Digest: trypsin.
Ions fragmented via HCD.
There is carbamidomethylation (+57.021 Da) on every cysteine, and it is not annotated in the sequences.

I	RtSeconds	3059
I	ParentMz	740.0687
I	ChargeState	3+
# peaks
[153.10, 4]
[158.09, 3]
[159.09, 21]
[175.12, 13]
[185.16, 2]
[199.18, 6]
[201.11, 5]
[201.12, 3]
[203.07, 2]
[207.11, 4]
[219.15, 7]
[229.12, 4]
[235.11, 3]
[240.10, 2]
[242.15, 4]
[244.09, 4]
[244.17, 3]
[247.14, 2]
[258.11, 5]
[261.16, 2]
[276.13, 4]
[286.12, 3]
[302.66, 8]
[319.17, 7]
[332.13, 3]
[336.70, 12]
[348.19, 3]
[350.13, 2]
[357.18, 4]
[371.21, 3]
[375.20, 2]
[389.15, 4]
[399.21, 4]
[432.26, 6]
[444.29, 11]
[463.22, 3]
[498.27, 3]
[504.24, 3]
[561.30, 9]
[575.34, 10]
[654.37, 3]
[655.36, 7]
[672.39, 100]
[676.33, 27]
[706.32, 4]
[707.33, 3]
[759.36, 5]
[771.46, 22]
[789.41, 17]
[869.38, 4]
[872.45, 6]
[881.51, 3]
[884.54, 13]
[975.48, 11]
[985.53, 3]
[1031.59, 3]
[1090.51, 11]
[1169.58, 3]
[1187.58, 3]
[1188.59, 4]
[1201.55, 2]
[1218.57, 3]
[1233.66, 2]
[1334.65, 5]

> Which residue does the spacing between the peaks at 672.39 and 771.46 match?
The interval measures 99.07 and matches valine (V), residue mass 99.07.

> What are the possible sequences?
1. LKEMEQLLDSFLVPMGLVR [0.99]

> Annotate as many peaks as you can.
175.12 y_1 | 444.29 y_4 | 575.34 y_5 | 672.39 y_6 | 336.70 y_6^2+ | 771.46 y_7 | 884.54 y_8 | 1031.59 y_9 | 1233.66 y_11 | 759.36 b_6 | 872.45 b_7 | 985.53 b_8 | 1187.58 b_10 | 1334.65 b_11 | 158.09 y_1-17 | 655.36 y_6-17 | 1169.58 b_10-18 | 201.12 internal LD-28 | 203.07 internal DS | 207.11 internal SF-28 | 229.12 internal LD | 235.11 internal SF | 240.10 internal EQ-18 | 242.15 internal QL | 258.11 internal EQ | 261.16 internal FL | 286.12 internal PMG | 332.13 internal DSF-18 | 348.19 internal SFL | 350.13 internal DSF | 389.15 internal MEQ | 399.21 internal PMGL | 463.22 internal LDSF | 498.27 internal PMGLV | 1188.59 b_10 isotope

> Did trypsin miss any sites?
1, namely after K2.

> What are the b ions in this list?
b6, b7, b8, b10 and b11.

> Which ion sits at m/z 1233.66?
m/z 1233.66 corresponds to y_11, i.e. the last 11 residues (DSFLVPMGLVR), charge 1+.

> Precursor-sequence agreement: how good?
Theory gives m/z 740.0707; the error is then -2.6 ppm.